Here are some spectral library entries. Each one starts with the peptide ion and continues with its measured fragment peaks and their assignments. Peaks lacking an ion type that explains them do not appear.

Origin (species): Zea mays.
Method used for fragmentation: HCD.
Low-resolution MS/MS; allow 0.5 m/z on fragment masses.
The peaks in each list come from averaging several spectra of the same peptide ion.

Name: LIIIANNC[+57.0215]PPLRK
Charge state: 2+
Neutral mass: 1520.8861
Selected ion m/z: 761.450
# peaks
227.13 (100)(b(2)) 610.33 (34)(y(5)) 884.43 (13)(y(7)) 998.47 (43)(y(8)) 1052.53 (12)(y(9)-NH3)
1069.50 (66)(y(9)) 1070.49 (42)(y(9) iso1) 1182.56 (34)(y(10)) 1183.58 (26)(y(10) iso1) 1295.70 (22)(y(11))
1296.67 (13)(y(11) iso1)
//
Reliability: confident